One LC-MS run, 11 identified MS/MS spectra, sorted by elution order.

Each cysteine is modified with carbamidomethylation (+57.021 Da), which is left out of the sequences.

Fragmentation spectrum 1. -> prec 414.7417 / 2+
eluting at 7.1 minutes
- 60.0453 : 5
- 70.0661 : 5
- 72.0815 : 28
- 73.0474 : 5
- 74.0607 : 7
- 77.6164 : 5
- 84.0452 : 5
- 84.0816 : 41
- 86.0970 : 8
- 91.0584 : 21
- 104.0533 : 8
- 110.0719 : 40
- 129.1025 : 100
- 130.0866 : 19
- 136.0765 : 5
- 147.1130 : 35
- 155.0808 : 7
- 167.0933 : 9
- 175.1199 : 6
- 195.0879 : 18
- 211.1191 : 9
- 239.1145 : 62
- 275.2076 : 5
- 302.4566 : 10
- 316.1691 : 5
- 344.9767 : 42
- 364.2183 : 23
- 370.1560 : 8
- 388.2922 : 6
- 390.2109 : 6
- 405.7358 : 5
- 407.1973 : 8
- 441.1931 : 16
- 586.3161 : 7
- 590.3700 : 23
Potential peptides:
1) THMALKK, confident, 99%
Modifications: none
Matched intensity: 69%
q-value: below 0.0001
Order not shown by the fragments: none
Marked peaks: y1-H2O = 129.1025 | b2 = 239.1145 | imm K-NH3 = 84.0816 | imm H = 110.0719 | y1 = 147.1130 | y5 = 590.3700 | y6 2+ = 364.2183 | y1-NH3 = 130.0866 | b4 = 441.1931 | a2 = 211.1191 | imm M = 104.0533 | imm L/I = 86.0970 | b3 = 370.1560 | a1 = 74.0607 | y3 = 388.2922 | internal MAL = 316.1691 | precursor-H2O 2+ = 405.7358 | y2 = 275.2076

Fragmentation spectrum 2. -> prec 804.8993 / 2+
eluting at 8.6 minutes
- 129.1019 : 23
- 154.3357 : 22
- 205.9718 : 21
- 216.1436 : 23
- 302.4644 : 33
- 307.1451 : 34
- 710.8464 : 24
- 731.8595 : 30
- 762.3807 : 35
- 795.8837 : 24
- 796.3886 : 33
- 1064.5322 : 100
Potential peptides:
1) STDQLSSKPTKECK, fairly confident, 90%
Modifications: only the fixed ones
Matched intensity: 75%
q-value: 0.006
Order not shown by the fragments: S1-T2, D3-L5, S6-K8, P9-E12
Marked peaks: y9 = 1064.5322 | y6 = 762.3807 | y2 = 307.1451 | precursor-NH3 2+ = 796.3886 | b13 2+ = 731.8595 | y12 2+ = 710.8464 | precursor-H2O 2+ = 795.8837 | y1-H2O = 129.1019

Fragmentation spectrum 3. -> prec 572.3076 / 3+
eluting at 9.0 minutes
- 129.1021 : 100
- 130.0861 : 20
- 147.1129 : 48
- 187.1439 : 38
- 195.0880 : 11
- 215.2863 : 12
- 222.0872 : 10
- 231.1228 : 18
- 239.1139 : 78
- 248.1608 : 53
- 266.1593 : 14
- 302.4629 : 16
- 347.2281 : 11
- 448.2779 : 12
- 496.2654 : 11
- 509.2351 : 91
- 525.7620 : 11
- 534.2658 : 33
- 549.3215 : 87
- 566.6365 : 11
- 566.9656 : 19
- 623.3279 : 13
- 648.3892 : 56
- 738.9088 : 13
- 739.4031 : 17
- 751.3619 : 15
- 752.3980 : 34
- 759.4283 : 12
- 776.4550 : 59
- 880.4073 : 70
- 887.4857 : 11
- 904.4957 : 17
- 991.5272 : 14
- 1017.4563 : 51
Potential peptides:
1) THKQQTSQQVTTVTK, confident, 99%
Modifications: none
Matched intensity: 65%
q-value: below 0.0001
Order not shown by the fragments: T1-H2, K3-Q5
Marked peaks: y1-H2O = 129.1021 | y5 = 549.3215 | b2 = 239.1139 | y7 = 776.4550 | y6 = 648.3892 | y2 = 248.1608 | y1 = 147.1129 | b9 2+ = 534.2658 | y1-NH3 = 130.0861 | precursor-NH3 3+ 13C = 566.9656 | y8 = 904.4957 | y9 = 991.5272 | y5-H2O 2+ = 266.1593 | b5 = 623.3279 | y13 2+ = 738.9088 | y4 = 448.2779 | y7-NH3 = 759.4283 | y8-NH3 = 887.4857 | y9 2+ = 496.2654 | y3 = 347.2281 | precursor-NH3 3+ = 566.6365 | b9-NH3 2+ = 525.7620

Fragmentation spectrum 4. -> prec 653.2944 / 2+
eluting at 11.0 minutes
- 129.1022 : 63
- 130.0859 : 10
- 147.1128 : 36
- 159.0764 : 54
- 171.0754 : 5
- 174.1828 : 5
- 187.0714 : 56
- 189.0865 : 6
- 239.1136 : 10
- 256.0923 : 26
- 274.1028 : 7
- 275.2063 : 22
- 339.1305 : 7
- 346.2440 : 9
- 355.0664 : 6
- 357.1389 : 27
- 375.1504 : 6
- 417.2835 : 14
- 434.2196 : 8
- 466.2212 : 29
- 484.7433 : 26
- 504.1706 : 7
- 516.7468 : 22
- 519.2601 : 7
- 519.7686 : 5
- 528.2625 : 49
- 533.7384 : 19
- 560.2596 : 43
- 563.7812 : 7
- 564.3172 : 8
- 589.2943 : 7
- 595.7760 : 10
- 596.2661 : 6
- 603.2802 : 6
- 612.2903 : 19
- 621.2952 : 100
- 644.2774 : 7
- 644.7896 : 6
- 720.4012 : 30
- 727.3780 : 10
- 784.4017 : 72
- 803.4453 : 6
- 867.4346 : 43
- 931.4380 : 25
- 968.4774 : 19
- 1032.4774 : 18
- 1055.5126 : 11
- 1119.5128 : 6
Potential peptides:
1) DASTM(+15.99)GYM(+15.99)AAKK, confident, 99%
Modifications: oxidation on M5 and oxidation on M8
Matched intensity: 86%
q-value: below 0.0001
Order not shown by the fragments: none
Marked peaks: precursor-CH4SO 2+ = 621.2952 | y7 = 784.4017 | y1-H2O = 129.1022 | b2 = 187.0714 | a2 = 159.0764 | y10-CH4SO 2+ = 528.2625 | y10 2+ = 560.2596 | y8-CH4SO = 867.4346 | y1 = 147.1128 | y7-CH4SO = 720.4012 | y8 2+ = 466.2212 | b4-H2O = 357.1389 | y9-CH4SO 2+ = 484.7433 | b3-H2O = 256.0923 | y8 = 931.4380 | y2 = 275.2063 | y9 2+ = 516.7468 | y9 = 1032.4774 | y4 = 417.2835 | y10-CH4SO = 1055.5126 | y11 2+ = 595.7760 | y6 = 727.3780 | y1-NH3 = 130.0859 | y3 = 346.2440 | y8-CH4SO 2+ = 434.2196 | y5 = 564.3172 | y11-CH4SO 2+ = 563.7812 | b5-H2O = 504.1706 | b3 = 274.1028 | b4 = 375.1504 | y10 = 1119.5128 | internal ST = 189.0865 | internal ST-H2O = 171.0754

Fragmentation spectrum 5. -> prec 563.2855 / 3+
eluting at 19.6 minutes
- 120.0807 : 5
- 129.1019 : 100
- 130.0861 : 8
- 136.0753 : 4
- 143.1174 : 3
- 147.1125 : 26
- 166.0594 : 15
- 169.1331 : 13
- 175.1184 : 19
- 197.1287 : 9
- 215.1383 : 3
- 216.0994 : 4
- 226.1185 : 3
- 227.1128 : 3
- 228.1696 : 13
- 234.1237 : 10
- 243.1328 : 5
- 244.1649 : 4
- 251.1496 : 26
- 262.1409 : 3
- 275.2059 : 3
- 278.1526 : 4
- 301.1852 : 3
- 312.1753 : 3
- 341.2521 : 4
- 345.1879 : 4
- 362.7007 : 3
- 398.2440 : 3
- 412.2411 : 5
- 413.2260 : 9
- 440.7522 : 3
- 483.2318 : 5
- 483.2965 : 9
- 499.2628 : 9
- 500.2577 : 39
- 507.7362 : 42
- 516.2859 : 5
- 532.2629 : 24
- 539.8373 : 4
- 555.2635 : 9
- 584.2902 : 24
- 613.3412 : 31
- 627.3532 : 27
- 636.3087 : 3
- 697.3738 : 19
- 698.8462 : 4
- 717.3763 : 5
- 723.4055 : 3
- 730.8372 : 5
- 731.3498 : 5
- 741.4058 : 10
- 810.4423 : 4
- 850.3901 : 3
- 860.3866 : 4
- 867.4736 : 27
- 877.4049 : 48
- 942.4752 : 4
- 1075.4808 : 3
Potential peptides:
1) VKIEEM(+15.99)NSQLSTHR, confident, 99%
Modifications: oxidation on M6
Matched intensity: 21%
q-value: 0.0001
Order not shown by the fragments: V1-K2, E4-M6, N7-S8
Marked peaks: y4 = 500.2577 | y5 = 613.3412 | y1 = 175.1184 | b2 = 228.1696 | y6 = 741.4058 | y3 = 413.2260 | y4-NH3 = 483.2318 | y12 2+ = 730.8372 | y12-CH4SO 2+ = 698.8462 | y8 = 942.4752 | b3 = 341.2521 | y2 = 312.1753
Further peaks fit a co-eluting peptide: SRTPGKPVGILTGNHR (3+), giving b3 = 345.1879 | b5 = 499.2628 | y5 = 584.2902 | b6 = 627.3532 | y6 = 697.3738 | y8 = 867.4736

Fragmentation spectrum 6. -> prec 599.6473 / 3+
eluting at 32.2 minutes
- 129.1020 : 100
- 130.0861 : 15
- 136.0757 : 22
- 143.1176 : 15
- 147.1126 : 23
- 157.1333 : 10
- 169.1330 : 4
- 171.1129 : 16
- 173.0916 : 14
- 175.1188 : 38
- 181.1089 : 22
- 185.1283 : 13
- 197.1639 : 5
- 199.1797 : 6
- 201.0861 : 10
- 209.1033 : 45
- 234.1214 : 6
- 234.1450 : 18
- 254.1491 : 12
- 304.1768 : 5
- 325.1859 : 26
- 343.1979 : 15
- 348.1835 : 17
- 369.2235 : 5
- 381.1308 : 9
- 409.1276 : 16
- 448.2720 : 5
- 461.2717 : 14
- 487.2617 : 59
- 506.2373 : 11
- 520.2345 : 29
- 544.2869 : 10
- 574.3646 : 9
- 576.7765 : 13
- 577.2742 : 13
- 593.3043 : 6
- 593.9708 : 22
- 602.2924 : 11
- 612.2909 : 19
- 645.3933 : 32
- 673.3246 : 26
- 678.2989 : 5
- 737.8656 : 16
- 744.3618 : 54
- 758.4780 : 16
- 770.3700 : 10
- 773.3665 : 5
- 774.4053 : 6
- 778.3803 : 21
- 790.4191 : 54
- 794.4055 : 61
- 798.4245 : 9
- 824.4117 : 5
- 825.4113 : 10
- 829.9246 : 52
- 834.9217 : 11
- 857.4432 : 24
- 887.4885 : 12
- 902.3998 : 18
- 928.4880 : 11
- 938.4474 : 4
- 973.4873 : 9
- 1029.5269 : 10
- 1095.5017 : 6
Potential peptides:
1) KICNEEGAHLAIINSK, confident, 99%
Modifications: only the fixed ones
Matched intensity: 32%
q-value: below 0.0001
Order not shown by the fragments: C3-A8
Marked peaks: y1-H2O = 129.1020 | y6 = 645.3933 | b9 2+ = 520.2345 | y1 = 147.1126 | precursor-NH3 3+ = 593.9708 | y14 2+ = 778.3803 | b11 2+ = 612.2909 | b8 = 902.3998 | y2 = 234.1450 | y3 = 348.1835 | y7 = 758.4780 | y1-NH3 = 130.0861 | y4 = 461.2717 | b10 2+ 13C = 577.2742 | b10 2+ = 576.7765 | y15 2+ = 834.9217 | y8 2+ = 448.2720

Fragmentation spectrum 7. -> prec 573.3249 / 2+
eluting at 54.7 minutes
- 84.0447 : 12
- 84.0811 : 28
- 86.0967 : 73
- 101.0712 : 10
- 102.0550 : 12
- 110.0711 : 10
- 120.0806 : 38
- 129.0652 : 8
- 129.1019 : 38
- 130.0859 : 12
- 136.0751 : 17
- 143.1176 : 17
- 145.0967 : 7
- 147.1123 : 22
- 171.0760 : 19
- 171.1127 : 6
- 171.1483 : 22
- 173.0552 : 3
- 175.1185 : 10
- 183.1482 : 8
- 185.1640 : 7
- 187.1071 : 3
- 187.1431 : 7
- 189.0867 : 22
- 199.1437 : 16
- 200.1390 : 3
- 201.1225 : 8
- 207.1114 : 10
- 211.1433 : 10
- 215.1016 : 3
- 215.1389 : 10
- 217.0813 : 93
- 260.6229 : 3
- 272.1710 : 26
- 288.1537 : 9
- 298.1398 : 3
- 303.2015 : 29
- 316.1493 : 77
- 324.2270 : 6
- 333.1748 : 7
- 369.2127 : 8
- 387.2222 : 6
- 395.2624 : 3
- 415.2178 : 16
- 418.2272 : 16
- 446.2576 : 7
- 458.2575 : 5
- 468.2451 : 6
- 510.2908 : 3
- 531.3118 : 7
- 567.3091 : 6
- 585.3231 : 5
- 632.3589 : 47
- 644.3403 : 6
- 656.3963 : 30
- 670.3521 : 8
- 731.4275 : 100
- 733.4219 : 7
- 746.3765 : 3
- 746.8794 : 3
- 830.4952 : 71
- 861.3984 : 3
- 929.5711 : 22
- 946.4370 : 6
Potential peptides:
1) TDVVVTIDGVK, confident, 99%
Modifications: none
Matched intensity: 68%
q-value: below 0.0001
Order not shown by the fragments: T1-D2, G9-V10
Marked peaks: y7 = 731.4275 | b2 = 217.0813 | b3 = 316.1493 | imm L/I = 86.0967 | y8 = 830.4952 | y6 = 632.3589 | y1-H2O = 129.1019 | y3 = 303.2015 | imm K-NH3 = 84.0811 | y9 = 929.5711 | a2 = 189.0867 | internal VV-CO = 171.1483 | y1 = 147.1123 | b4 = 415.2178 | internal VV = 199.1437 | y4 = 418.2272 | y1-NH3 = 130.0859 | internal TI = 215.1389 | a3 = 288.1537 | internal VT = 201.1225 | y5 = 531.3118 | internal TI-CO = 187.1431 | a4 = 387.2222 | internal DV-CO = 187.1071 | b3-H2O = 298.1398 | internal DG = 173.0552 | internal DV = 215.1016
Further peaks fit a co-eluting peptide: KQGGLGEM(+15.99)QIPLLADK (3+), giving y3 = 333.1748 | y4 = 446.2576 | y6 = 656.3963 | b7 = 670.3521

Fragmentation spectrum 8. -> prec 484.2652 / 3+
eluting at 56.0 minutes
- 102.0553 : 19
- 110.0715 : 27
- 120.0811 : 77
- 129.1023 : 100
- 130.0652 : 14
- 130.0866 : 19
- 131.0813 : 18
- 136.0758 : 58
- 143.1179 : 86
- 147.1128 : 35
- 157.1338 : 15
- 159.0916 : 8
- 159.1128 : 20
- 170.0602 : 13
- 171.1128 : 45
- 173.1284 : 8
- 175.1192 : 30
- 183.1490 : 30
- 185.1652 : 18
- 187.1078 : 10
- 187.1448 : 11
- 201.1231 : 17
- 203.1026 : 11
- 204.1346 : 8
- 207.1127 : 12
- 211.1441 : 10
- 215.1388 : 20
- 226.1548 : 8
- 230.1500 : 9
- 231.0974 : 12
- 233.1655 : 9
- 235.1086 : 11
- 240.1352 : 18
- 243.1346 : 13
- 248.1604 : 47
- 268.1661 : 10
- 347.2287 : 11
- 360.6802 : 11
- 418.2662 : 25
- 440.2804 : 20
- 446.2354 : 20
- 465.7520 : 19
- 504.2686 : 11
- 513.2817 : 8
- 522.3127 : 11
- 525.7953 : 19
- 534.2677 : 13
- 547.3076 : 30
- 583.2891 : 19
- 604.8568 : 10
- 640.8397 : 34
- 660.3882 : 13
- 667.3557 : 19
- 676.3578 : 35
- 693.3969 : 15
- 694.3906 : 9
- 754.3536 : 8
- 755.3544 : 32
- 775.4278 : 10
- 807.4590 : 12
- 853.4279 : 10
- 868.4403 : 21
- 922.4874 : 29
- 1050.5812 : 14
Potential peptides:
1) VATEKDFLEAVTK, confident, 99%
Modifications: none
Matched intensity: 55%
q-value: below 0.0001
Order not shown by the fragments: T3-E4
Marked peaks: y1-H2O = 129.1023 | a2 = 143.1179 | imm F = 120.0811 | y2 = 248.1604 | b2 = 171.1128 | y1 = 147.1128 | y12 2+ = 676.3578 | y11 2+ = 640.8397 | y5 = 547.3076 | y8 = 922.4874 | y4 = 418.2662 | internal LE-CO = 215.1388 | y12-H2O 2+ = 667.3557 | y9 2+ = 525.7953 | imm E = 102.0553 | y1-NH3 = 130.0866 | y4-NH3 2+ = 201.1231 | y9 = 1050.5812 | y6 = 660.3882 | internal LE = 243.1346 | internal TE = 231.0974 | y7 = 807.4590 | y3 = 347.2287 | internal TE-CO = 203.1026 | y2-H2O = 230.1500

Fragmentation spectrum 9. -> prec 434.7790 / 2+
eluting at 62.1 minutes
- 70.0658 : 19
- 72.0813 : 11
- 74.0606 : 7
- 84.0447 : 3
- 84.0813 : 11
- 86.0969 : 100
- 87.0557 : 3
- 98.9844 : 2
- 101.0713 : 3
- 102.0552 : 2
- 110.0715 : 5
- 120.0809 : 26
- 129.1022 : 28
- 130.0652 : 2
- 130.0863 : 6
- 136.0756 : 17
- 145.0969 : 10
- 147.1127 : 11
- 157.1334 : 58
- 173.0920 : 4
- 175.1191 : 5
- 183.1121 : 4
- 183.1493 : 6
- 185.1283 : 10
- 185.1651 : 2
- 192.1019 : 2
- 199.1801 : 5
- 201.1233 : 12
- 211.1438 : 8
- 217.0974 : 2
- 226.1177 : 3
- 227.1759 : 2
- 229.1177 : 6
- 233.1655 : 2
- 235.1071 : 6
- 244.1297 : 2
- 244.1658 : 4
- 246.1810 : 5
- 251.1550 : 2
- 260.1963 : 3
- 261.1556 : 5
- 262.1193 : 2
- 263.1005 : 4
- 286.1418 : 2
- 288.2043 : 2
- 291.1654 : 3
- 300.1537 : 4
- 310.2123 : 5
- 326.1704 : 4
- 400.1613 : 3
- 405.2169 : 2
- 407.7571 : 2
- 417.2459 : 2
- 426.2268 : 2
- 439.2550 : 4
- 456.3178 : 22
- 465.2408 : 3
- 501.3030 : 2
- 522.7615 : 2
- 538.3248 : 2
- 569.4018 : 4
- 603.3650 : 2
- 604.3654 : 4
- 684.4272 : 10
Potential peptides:
1) AIDIPLVK, confident, 99%
Modifications: none
Matched intensity: 67%
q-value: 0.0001
Order not shown by the fragments: A1-I2, P5-L6
Marked peaks: imm L/I = 86.0969 | a2 = 157.1334 | y1-H2O = 129.1022 | y4 = 456.3178 | imm P = 70.0658 | internal ID-CO = 201.1233 | y1 = 147.1127 | imm K-NH3 = 84.0813 | imm V = 72.0813 | b2 = 185.1283 | y6 = 684.4272 | internal IP = 211.1438 | y1-NH3 = 130.0863 | internal IP-CO = 183.1493 | internal ID = 229.1177 | internal PLV = 310.2123 | y2 = 246.1810 | b3 = 300.1537 | internal DIP = 326.1704 | y5 = 569.4018 | internal IDIP = 439.2550

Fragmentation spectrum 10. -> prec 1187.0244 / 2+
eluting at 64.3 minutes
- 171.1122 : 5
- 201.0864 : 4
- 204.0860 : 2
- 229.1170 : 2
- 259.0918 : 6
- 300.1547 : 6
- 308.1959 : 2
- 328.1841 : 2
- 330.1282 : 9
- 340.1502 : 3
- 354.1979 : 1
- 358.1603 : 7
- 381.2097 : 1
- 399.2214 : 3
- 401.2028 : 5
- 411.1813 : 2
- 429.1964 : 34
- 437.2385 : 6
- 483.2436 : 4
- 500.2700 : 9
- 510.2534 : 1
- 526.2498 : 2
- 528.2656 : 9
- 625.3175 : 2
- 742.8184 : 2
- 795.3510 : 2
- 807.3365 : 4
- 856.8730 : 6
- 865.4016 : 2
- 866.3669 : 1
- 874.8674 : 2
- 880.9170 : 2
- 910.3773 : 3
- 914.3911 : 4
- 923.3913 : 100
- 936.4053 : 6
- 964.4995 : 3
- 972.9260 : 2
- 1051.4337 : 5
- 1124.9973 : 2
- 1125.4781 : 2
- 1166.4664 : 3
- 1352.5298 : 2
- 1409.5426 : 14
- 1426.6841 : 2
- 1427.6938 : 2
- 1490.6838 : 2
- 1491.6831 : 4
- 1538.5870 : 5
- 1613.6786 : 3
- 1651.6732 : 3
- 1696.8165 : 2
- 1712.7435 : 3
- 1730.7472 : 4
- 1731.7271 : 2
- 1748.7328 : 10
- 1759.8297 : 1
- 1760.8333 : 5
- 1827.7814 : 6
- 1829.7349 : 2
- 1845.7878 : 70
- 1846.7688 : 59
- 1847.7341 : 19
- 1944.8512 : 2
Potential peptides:
1) VAEEVPPLEGGEDDASRMEEVD, confident, 99%
Modifications: none
Matched intensity: 69%
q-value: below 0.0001
Order not shown by the fragments: V1-A2, G11-E12, A15-D22
Marked peaks: y17 2+ = 923.3913 | y17 = 1845.7878 | b4 = 429.1964 | y13 = 1409.5426 | y16 = 1748.7328 | internal AEE = 330.1282 | a5 = 500.2700 | b5 = 528.2656 | internal EEV = 358.1603 | y17-H2O = 1827.7814 | internal EE = 259.0918 | b3 = 300.1547 | y8 = 936.4053 | internal PPLE = 437.2385 | a4 = 401.2028 | b2 = 171.1122 | y9 = 1051.4337 | y14 = 1538.5870 | internal AE = 201.0864 | y17-H2O 2+ = 914.3911 | internal EEV-H2O = 340.1502 | y15 = 1651.6732 | b9 = 964.4995 | y10 = 1166.4664 | b6 = 625.3175 | y12 = 1352.5298 | y18 2+ = 972.9260 | y16 2+ = 874.8674 | internal EV = 229.1170 | internal PPL = 308.1959 | y18 = 1944.8512 | b5-H2O = 510.2534

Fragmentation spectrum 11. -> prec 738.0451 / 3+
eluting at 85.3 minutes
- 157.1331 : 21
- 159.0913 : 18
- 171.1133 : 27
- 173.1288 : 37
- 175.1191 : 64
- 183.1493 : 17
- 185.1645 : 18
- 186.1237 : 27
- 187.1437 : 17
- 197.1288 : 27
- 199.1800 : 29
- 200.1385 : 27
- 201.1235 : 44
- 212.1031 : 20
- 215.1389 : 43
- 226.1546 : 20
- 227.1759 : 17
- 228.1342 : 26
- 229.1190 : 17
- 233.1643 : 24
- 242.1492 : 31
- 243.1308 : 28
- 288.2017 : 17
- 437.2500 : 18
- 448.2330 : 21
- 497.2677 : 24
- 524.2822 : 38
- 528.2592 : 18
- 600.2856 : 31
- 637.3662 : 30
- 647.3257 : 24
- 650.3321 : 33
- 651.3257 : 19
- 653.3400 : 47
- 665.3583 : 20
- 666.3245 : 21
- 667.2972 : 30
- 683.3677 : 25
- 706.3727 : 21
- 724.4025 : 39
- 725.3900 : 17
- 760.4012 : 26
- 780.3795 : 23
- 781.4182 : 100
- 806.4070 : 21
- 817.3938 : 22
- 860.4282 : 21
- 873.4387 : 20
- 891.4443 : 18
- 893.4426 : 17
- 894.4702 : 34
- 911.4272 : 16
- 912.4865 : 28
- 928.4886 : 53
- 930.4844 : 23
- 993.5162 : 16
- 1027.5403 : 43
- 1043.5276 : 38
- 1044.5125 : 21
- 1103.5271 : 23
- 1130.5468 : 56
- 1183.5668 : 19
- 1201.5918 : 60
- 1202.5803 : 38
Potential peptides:
1) ELAQQIQTVASDFGSLSYVR, confident, 99%
Modifications: none
Matched intensity: 38%
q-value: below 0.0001
Order not shown by the fragments: E1-L2, A3-I6, Q7-T8, Y18-V19
Marked peaks: y7 = 781.4182 | y1 = 175.1191 | y11 = 1201.5918 | y10 = 1130.5468 | y8 = 928.4886 | a2 = 215.1389 | y6 = 724.4025 | y9 = 1043.5276 | y4 = 524.2822 | b8-H2O = 894.4702 | y5 = 637.3662 | b8 = 912.4865 | b2 = 243.1308 | b6 = 683.3677 | b6-H2O = 665.3583 | y11-H2O = 1183.5668 | y3 = 437.2500

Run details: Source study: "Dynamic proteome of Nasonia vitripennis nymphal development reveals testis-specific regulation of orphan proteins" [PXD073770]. This sample is of Nasonia vitripennis origin. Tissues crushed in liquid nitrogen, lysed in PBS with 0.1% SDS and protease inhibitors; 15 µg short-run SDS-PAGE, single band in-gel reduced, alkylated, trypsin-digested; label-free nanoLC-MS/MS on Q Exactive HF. Protein digestion was performed with trypsin. Instrument | Q Exactive HF.